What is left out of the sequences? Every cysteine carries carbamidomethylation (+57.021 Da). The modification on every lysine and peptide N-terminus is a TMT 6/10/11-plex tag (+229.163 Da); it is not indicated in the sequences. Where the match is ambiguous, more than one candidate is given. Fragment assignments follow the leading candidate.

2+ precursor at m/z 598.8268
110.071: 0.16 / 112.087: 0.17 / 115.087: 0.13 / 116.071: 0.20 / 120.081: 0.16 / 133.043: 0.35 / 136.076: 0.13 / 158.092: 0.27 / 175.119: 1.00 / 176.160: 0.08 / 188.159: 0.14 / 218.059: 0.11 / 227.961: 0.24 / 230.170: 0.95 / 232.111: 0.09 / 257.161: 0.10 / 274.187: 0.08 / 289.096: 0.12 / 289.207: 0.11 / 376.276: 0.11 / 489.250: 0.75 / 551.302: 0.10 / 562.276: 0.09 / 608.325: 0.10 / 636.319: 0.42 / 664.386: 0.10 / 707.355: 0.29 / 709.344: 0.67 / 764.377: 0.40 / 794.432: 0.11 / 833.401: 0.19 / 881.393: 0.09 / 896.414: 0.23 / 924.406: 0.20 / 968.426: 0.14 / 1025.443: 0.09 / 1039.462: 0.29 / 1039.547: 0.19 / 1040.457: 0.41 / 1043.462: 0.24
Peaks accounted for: {"175.119": "y_1", "551.302": "b_3", "664.386": "b_4", "158.092": "y_1-NH3", "112.087": "imm R-NH3", "136.076": "imm Y", "230.170": "cleaved tag"}
Peptide: TYGLETQR
Confidence: 90%
Mods: only the fixed ones; Chemical formula: C49[13C]4H86N13[15N]O17; Theoretical neutral mass: 1195.6400 Da; Precursor mass error: -0.8 ppm; Explained intensity: 28%; Bonds covered: 3 of 7; From protein: LD18835p (Dmel\CG7080, Q9VD35); Taxon: Drosophila melanogaster

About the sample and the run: Sample source (organism): Drosophila melanogaster. Experimental condition: material: embryos; time: 18-24 h after egg laying; extract: anti-HA immunoprecipitation; mixed conditions: BRWD3-HA IP and Oregon-R control IP, 3 replicates each. Digested with trypsin. The measurements used Orbitrap Fusion as the mass spectrometer and HCD for fragmentation.